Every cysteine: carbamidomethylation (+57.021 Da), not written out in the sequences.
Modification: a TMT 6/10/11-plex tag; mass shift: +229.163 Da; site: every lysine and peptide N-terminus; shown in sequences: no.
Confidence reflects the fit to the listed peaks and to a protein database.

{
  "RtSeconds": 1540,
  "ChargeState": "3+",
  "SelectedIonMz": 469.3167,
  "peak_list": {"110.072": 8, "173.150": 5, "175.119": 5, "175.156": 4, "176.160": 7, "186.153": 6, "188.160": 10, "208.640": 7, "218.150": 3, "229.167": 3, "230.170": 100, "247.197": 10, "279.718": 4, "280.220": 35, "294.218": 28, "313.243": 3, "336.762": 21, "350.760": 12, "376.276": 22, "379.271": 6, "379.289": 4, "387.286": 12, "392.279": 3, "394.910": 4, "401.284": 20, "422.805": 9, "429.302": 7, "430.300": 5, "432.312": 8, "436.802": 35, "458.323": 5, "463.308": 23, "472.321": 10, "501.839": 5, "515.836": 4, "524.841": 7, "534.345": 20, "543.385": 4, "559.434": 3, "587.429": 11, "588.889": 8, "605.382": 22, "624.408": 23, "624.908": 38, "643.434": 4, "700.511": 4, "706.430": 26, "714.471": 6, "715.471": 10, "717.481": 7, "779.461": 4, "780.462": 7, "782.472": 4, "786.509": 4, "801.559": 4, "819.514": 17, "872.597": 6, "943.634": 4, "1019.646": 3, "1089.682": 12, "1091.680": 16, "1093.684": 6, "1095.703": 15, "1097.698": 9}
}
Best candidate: KITAASK
Probability correct: 0.99
Chemical formula: C55[13C]12H119N12[15N]3O16
Theoretical neutral mass: 1404.9273 Da
Error: +0.7 ppm
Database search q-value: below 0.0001
Marked peaks:
230.170,intact tag
436.802,b4 2+
294.218,b1 2+
706.430,y5
463.308,y2
605.382,y4
376.276,y1
534.345,y3
401.284,b3 2+
819.514,y6
350.760,b2 2+
587.429,b1
472.321,b5 2+
872.597,b4
700.511,b2
801.559,b3
943.634,b5
515.836,b6 2+
559.434,a1
392.279,b3-H2O 2+

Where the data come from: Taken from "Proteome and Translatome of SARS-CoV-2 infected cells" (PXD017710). Derived from Homo sapiens. The sample: run type: fraction series; material: cells; fraction: 7. The digestion used trypsin. Peptides were fragmented with HCD and the spectra were recorded on Q Exactive HF.